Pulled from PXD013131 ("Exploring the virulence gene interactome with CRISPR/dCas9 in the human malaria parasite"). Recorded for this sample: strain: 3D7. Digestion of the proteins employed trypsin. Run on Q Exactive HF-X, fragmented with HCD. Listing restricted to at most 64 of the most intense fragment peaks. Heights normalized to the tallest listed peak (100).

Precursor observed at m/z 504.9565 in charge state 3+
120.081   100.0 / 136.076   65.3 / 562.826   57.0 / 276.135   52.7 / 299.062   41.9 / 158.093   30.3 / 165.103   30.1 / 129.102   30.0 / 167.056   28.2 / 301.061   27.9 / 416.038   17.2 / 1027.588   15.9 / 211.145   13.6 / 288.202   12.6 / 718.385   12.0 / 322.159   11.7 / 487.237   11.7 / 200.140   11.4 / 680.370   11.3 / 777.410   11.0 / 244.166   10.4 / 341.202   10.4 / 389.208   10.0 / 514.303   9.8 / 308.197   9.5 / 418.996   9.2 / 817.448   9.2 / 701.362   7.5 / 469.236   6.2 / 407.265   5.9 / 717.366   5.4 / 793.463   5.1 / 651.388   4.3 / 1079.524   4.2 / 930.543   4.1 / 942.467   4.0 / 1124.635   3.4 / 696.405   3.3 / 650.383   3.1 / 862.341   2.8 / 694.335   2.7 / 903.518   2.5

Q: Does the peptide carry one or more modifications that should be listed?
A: No modification to report.

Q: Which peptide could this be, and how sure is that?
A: FQIPPLVQSNNKK
ID confidence: 0.99

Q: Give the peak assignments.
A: imm(F) 120.08; y1-H2O 129.10; b2 276.14; IPP internal 308.20; PPLV internal 407.27; b4-NH3 469.24; y9^2 514.30; y10^2 562.83; b6 696.41; y6-NH3 701.36; y6 718.39; y7 817.45; y8 930.54; y9 1027.59; y10 1124.64

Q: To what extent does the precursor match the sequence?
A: Calculated m/z: 504.9559; error: +1.1 ppm.